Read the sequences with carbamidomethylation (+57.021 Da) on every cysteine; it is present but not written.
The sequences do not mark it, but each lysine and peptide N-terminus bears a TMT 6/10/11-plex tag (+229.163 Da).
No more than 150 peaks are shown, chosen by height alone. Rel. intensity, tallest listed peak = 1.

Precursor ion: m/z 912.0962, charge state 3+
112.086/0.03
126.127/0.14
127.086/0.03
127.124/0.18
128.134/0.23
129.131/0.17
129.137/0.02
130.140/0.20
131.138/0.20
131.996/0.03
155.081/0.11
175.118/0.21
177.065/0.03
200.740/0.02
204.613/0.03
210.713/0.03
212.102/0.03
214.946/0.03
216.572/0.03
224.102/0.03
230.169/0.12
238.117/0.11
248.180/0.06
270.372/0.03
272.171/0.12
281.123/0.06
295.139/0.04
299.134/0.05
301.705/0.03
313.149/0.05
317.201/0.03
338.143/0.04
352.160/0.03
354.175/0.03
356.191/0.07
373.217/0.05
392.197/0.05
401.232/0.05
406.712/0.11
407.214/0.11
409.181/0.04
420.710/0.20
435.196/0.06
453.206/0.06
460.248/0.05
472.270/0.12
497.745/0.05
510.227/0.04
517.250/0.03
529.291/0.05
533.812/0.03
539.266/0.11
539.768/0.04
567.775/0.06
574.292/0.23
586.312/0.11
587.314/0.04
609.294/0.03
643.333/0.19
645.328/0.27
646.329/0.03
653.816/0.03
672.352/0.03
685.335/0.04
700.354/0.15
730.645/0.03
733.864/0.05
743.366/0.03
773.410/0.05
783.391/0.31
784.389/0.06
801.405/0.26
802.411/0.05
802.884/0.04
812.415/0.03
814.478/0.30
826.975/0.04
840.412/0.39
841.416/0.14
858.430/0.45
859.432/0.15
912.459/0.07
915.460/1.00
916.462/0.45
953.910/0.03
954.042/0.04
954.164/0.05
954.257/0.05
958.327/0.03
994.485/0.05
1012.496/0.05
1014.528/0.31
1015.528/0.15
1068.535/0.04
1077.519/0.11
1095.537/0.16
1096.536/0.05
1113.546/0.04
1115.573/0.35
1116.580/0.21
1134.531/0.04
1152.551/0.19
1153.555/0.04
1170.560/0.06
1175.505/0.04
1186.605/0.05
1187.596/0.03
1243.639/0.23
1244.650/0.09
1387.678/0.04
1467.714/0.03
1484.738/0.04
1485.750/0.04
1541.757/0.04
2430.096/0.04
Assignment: GNAGGGGT[+79.9663]GPGTGPGSGATVGGGVAGGSPTR
Posterior probability: 99%
Calculated mass: 2733.2671 Da
Error: -0.1 ppm
Bond coverage: 20 of 30
Species: Chlamydomonas reinhardtii
Neutral mass: 2733.267 Da
Residues whose order the peaks leave open: G1-N2, T8-T12, G15-S16, G22-V24, P29-T30
Matched peaks: 175.12 = y1; 373.22 = y3; 460.25 = y4; 574.29 = y6; 645.33 = y7; 858.43 = y10; 915.46 = y11; 1014.53 = y12; 1115.57 = y13; 1186.61 = y14; 1243.64 = y15; 1387.68 = y17; 1484.74 = y18; 1541.76 = y19; 401.23 = b2; 472.27 = b3; 529.29 = b4; 586.31 = b5; 643.33 = b6; 700.35 = b7; 356.19 = y3-NH3; 685.34 = y17-H2O^2+; 1467.71 = y18-NH3; 733.86 = y18-H2O^2+; 783.39 = b8-H3PO4; 840.41 = b9-H3PO4; 994.49 = b11-H3PO4; 1095.54 = b12-H3PO4; 1175.51 = b12-H2O; 1152.55 = b13-H3PO4; 127.09 = int GP-CO; 155.08 = int GP; 212.10 = int GPG; 299.13 = int GPGS; 313.15 = int GPGT; 112.09 = imm. R-NH3; 230.17 = intact tag; 126.13 = reporter; 127.12 = reporter; 128.13 = reporter; 129.13 = reporter; 129.14 = reporter; 130.14 = reporter; 131.14 = reporter; 587.31 = b5 M+1; 646.33 = y7 M+1; 784.39 = b8-H3PO4 M+1; 841.42 = b9-H3PO4 M+1; 859.43 = y10 M+1; 916.46 = y11 M+1; 1015.53 = y12 M+1; 1096.54 = b12-H3PO4 M+1; 1116.58 = y13 M+1; 1153.56 = b13-H3PO4 M+1; 1244.65 = y15 M+1; 1485.75 = y18 M+1

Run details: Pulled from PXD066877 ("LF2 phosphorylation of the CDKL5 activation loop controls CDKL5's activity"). The specimen is from Chlamydomonas reinhardtii. The sample: method: TMT 6-plex, Q Exactive Plus. Enzyme: trypsin. The peptide ions were fragmented by HCD.